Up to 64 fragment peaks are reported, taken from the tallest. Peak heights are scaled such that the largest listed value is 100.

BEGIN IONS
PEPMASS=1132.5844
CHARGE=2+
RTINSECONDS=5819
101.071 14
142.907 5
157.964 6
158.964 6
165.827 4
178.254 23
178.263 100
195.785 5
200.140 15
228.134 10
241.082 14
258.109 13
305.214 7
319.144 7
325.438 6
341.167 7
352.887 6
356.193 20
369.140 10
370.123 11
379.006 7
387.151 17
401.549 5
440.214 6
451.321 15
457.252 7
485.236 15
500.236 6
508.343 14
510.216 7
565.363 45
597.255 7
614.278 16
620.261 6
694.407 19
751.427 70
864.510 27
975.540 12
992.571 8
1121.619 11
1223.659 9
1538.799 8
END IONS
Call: NLQEEISDLTEQLGEGGK[TMTpro]
Match confidence: 99%
Modifications: a TMTpro tag on K18; Elemental formula: C89[13C]7H159N23[15N]2O37; Calculated mass: 2263.1504 Da; Error: +1.7 ppm; Share of listed intensity explained: 59%; Bonds covered: 12 of 17; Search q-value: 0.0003; Order not shown by the fragments: N1-L2, I6-T10
What each peak is:
101.071 → imm(Q)
200.140 → a2+
228.134 → b2+
258.109 → int QE
305.214 → intact tag
356.193 → b3+
369.140 → int QEE-H2O
387.151 → int QEE
451.321 → y1+
485.236 → b4+
500.236 → int LQEE
508.343 → y2+
565.363 → y3+
597.255 → b5-NH3+
614.278 → b5+
694.407 → y4+
751.427 → y5+
864.510 → y6+
975.540 → y7-NH3+
992.571 → y7+
1121.619 → y8+

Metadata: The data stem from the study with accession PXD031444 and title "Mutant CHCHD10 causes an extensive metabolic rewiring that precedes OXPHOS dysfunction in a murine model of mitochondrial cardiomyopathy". Species of origin: Mus musculus. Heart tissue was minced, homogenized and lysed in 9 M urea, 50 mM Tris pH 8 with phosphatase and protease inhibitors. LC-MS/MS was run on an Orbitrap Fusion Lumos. The sample: material: heart. Cleaved with trypsin. Setup: Orbitrap Fusion Lumos, HCD.